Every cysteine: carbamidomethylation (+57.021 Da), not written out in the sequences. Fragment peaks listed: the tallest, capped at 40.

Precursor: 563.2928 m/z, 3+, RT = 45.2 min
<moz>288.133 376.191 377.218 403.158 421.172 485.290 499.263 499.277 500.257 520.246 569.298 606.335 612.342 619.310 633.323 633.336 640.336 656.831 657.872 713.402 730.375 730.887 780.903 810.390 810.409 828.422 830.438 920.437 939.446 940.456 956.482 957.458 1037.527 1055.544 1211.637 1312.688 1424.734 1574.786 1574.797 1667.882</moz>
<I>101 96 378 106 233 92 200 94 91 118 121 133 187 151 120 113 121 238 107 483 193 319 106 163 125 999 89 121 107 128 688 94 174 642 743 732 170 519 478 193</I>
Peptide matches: {"LDFTGVVQN(deam)TITNHK": "high, 98%"}
PTMs: deamidation on N9
Elemental formula: C74H118N20O25
Error: -0.7 ppm
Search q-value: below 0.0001
From protein: RHS repeat-associated core domain-containing protein (D1632_15395, A0A3M7L9P9)
Protein positions: 460-474
Neutral mass: 1686.857 Da
Stretches of unproven order: G5-V6, T12-K15
Fragment matches: 376.191 is b3, 421.172 is int. DFTG, 499.263 is y4, 569.298 is y10-NH3++, 612.342 is y5, 633.323 is b6, 713.402 is y6, 730.375 is y13++, 810.409 is y7-H2O, 828.422 is y7, 939.446 is y8-NH3, 956.482 is y8, 957.458 is b9-H2O, 1037.527 is y9-H2O, 1055.544 is y9, 1211.637 is y11, 1312.688 is y12, 1574.786 is y14

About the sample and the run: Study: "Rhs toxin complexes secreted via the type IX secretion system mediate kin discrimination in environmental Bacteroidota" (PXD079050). Sample from Chryseobacterium nematophagum. Sample conditions: material: culture supernatant (secreted proteins); genotype: wild type; time: overnight culture; extract: TCA precipitation. The protein sample was treated with trypsin for digestion. MS used: timsTOF HT.